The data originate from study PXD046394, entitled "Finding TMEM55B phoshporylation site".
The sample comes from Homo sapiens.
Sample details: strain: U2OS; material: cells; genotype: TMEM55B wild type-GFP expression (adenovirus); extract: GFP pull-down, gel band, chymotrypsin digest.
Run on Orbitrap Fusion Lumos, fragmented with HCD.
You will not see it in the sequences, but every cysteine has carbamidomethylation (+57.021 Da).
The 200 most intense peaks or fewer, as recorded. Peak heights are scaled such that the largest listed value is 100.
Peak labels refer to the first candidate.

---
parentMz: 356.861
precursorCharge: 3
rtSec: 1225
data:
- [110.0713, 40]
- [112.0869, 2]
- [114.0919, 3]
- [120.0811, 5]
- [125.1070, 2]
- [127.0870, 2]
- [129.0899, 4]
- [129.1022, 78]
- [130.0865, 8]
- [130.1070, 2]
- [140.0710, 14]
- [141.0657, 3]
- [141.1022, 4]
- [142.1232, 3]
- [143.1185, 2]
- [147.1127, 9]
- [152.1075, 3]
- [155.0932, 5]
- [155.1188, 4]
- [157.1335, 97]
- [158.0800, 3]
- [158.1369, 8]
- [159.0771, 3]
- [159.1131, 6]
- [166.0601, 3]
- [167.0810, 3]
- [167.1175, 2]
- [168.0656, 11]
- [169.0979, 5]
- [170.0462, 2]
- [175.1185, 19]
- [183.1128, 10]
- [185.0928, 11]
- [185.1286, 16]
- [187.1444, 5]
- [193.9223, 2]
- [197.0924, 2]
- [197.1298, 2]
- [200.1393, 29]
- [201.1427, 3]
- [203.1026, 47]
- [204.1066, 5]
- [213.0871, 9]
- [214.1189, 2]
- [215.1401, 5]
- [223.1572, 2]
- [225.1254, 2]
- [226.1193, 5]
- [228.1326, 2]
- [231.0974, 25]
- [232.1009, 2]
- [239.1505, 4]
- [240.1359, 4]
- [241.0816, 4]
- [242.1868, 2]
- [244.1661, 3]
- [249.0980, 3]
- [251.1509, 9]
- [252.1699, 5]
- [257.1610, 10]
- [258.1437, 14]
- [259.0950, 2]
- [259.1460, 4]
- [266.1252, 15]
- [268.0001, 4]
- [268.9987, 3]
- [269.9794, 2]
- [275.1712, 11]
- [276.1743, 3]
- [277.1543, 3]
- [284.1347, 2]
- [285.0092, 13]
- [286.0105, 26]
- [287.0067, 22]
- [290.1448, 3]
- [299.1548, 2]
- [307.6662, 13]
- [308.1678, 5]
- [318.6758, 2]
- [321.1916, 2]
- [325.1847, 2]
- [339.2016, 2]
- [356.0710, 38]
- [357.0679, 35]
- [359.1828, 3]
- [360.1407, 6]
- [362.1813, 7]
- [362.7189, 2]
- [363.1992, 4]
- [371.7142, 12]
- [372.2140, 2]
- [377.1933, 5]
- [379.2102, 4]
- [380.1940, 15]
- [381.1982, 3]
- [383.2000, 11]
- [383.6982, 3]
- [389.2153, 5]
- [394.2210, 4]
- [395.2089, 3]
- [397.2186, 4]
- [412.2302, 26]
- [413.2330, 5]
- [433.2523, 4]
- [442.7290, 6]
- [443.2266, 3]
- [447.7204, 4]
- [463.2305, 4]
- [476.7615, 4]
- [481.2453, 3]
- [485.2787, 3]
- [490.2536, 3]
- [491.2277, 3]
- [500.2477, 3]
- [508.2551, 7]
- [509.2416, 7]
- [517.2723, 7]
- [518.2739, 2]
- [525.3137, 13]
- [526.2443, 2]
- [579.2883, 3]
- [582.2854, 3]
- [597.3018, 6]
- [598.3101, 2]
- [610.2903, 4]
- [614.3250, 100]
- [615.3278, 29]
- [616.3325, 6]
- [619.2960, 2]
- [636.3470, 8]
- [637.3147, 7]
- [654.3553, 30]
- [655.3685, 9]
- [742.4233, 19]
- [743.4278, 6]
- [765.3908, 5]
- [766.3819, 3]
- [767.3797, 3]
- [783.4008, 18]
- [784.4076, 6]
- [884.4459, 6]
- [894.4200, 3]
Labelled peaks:
m/z 147.1127: y1+
m/z 275.1712: y2+
m/z 412.2302: y3+
m/z 525.3137: y4+
m/z 654.3553: y5+
m/z 783.4008: y6+
m/z 884.4459: y7+
m/z 442.7290: y7++
m/z 185.1286: b2+
m/z 129.1022: y1-H2O+
m/z 130.0865: y1-NH3+
m/z 257.1610: y2-H2O+
m/z 258.1437: y2-NH3+
m/z 394.2210: y3-H2O+
m/z 636.3470: y5-H2O+
m/z 318.6758: y5-H2O++
m/z 765.3908: y6-H2O+
m/z 383.2000: y6-H2O++
m/z 167.1175: b2-H2O+
m/z 157.1335: a2+
m/z 360.1407: int. TEE
m/z 362.1813: int. ELH-H2O
m/z 379.2102: int. LHQ
m/z 380.1940: int. ELH
m/z 508.2551: int. ELHQ
m/z 110.0713: H immonium
m/z 130.1070: y1-H2O+ iso1
m/z 158.1369: a2+ iso1
m/z 259.1460: y2-NH3+ iso1
m/z 276.1743: y2+ iso1
m/z 381.1982: int. ELH iso1
m/z 383.6982: y6-H2O++ iso1
m/z 413.2330: y3+ iso1
m/z 443.2266: y7++ iso1
m/z 784.4076: y6+ iso1
Candidates, best first: {"ALTEELHQK": "99%"}
Modifications: none
Elemental formula: C46H77N13O16
Intensity explained: 38%
Bond coverage: 7 of 8
Source protein: E3 ubiquitin-protein ligase RNF213 (RNF213, Q63HN8)
Protein positions: 3241-3249
Organism: Homo sapiens
Measured neutral mass: 1067.561 Da
Order taken from the database: A1-L2